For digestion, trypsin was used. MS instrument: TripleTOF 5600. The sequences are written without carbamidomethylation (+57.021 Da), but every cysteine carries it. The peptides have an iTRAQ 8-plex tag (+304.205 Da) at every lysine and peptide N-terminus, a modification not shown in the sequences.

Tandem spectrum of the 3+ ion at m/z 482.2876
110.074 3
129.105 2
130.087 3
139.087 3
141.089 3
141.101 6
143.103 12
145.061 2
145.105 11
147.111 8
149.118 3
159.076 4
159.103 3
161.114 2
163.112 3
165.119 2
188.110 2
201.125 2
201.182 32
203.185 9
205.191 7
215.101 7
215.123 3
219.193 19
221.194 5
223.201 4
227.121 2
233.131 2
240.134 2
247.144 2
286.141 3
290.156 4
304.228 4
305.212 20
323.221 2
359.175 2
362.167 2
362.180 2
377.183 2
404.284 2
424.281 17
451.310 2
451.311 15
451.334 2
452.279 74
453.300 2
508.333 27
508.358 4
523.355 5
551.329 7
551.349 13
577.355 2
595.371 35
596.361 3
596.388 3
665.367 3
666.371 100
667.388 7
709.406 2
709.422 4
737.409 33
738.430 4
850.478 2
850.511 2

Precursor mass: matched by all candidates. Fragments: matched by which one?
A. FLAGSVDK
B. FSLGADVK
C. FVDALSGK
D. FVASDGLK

C = FVDALSGK. Per candidate, the matched b and y ions number 2 for A, 3 for B, 8 for C and 4 for D.

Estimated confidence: 0.99
Ion assignments: 145.061 (int(SG)) | 215.101 (int(VD)) | 305.212 (cleaved tag) | 424.281 (a1) | 451.311 (y1) | 452.279 (b1) | 508.333 (y2) | 523.355 (a2) | 551.349 (b2) | 577.355 (y3-H2O) | 595.371 (y3) | 666.371 (b3) | 737.409 (b4) | 850.511 (b5)